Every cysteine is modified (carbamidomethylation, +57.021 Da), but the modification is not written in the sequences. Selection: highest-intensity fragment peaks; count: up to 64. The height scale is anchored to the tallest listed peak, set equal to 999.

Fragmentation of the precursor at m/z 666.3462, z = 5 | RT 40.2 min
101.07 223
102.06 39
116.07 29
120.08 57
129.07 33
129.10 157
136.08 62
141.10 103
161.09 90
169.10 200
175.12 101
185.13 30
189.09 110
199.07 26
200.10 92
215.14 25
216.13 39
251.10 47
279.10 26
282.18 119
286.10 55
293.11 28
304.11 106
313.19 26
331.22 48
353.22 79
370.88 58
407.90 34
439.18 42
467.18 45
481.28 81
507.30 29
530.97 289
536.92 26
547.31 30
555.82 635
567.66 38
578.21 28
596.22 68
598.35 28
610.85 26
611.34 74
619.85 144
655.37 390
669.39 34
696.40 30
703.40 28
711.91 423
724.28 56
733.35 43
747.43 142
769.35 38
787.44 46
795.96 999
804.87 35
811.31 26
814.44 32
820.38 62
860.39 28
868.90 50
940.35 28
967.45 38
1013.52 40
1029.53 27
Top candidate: TSDYEQSETSKPALAQPALAQPASAKPVERR as its M+1 isotope
Chance of being right: 90%
PTMs: none; Elemental formula: C142H232N42O50; Explained intensity: 88%; From protein: Nebulin (NEB, P20929); Position in protein: 39-69; Neutral mass: 3326.695 Da (M+1 peak)
Matched peaks:
  101.07 Imm-Q
  102.06 Imm-E
  136.08 Imm-Y
  141.10 internal PA-CO
  161.09 a2
  169.10 internal PA
  175.12 y1
  185.13 internal AL
  189.09 b2
  200.10 internal AQ
  216.13 internal SK
  251.10 internal DY-CO
  279.10 internal DY
  282.18 internal PAL
  286.10 b3-H2O
  293.11 internal YE
  304.11 b3
  313.19 internal SKP
  331.22 y2
  353.22 internal PALA
  370.88 y10³⁺
  439.18 a4
  467.18 b4
  481.28 internal PALAQ
  507.30 y9²⁺
  530.97 y15³⁺
  547.31 y10-NH3²⁺
  555.82 y10²⁺
  578.21 b5-H2O
  596.22 b5
  610.85 y11-H2O²⁺
  611.34 y11-NH3²⁺
  619.85 y11²⁺
  655.37 y12²⁺
  703.40 y13-NH3²⁺
  711.91 y13²⁺
  724.28 b6
  747.43 y14²⁺
  769.35 b14²⁺
  787.44 y15-NH3²⁺
  795.96 y15²⁺
  804.87 b15²⁺
  811.31 b7
  860.39 b16-NH3²⁺
  868.90 b16²⁺
  940.35 b8

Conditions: This one is from Homo sapiens. Conditions of this sample: method: strong cation exchange fractionation; extract: strong cation exchange peptide fraction; fraction: SCX fraction 5. The proteins underwent trypsin digestion. Fragmented by HCD.